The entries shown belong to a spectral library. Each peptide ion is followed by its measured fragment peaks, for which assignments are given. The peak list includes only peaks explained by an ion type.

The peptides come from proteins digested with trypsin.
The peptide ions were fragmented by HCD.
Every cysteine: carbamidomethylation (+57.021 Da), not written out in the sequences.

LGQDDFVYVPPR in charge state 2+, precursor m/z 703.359
[171.113,33] [b2];[175.119,218] [y1];[186.087,64] [int GQ];[244.093,28] [int QD];[272.171,74] [y2];[299.172,31] [b3];[301.114,24] [int GQD];[351.215,30] [y3-H2O];[352.196,123] [y3-NH3];[369.224,1000] [y3]
[378.131,59] [int DDF];[414.200,30] [b4];[416.144,32] [int GQDD];[468.294,157] [y4];[477.197,29] [int DDFV];[511.211,24] [b5-H2O];[529.227,58] [b5];[631.357,487] [y5];[730.429,314] [y6];[877.492,194] [y7]
[992.526,151] [y8];[1107.546,265] [y9];[1292.630,107] [y11]
Match confidence: confident, 99%

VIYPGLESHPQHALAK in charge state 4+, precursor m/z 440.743
[147.112,220] [y1];[155.081,141] [int PG];[185.165,1000] [a2];[213.159,339] [b2];[218.150,234] [y2];[225.098,88] [int SH];[268.165,94] [int PGL];[331.233,122] [y3];[382.724,318] [y7 2+];[397.208,115] [int PGLE]
[402.271,98] [y4];[434.214,117] [int PQHA];[462.248,524] [y13 3+];[494.769,112] [y9 2+];[539.330,183] [y5];[547.298,106] [int PQHAL];[559.290,113] [y10 2+];[615.833,108] [y11 2+];[618.336,127] [int PQHALA];[621.298,244] [int PGLESH]
[644.342,516] [y12 2+];[692.870,323] [y13 2+];[764.439,638] [y7]
Match confidence: confident, 99%

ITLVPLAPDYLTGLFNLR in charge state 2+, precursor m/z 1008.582
[183.149,91] [int PL-CO];[187.143,23] [a2];[197.128,185] [b2-H2O];[211.144,136] [int PL];[215.138,116] [b2];[282.181,129] [int PLA];[310.212,568] [b3-H2O];[314.208,64] [int TLV];[328.222,146] [b3];[381.251,16] [int VPLA]
[399.295,83] [a4];[402.249,14] [y3];[427.290,63] [b4];[654.848,52] [y11 2+];[719.422,69] [y6];[795.444,62] [y14 2+];[820.469,71] [y7];[933.546,39] [y8];[1096.608,178] [y9];[1211.641,18] [y10]
[1308.693,608] [y11];[1379.746,126] [y12];[1492.818,53] [y13];[1572.834,22] [y14-NH3];[1589.868,1000] [y14]
Match confidence: confident, 99%

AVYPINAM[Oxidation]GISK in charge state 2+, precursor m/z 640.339
[143.118,448] [a2];[147.112,164] [y1];[171.112,502] [b2];[183.149,580] [int PI-CO];[211.143,187] [int PI];[234.143,222] [y2];[325.186,98] [int PIN];[334.174,63] [b3];[404.250,83] [y4];[441.755,214] [y9-CH4SO 2+]
[473.753,722] [y9 2+];[523.288,59] [y10-CH4SO 2+];[523.788,72] [y10-CH4SO 2+ M+1];[555.285,242] [y10 2+];[555.784,281] [y10 2+ M+1];[558.324,79] [y6-CH4SO];[600.278,56] [int PINAM[Oxidation]G];[622.324,168] [y6];[672.362,391] [y7-CH4SO];[736.364,679] [y7]
[849.449,354] [y8];[882.507,704] [y9-CH4SO];[946.498,1000] [y9];[1045.567,84] [y10-CH4SO];[1109.557,178] [y10]
Match confidence: confident, 99%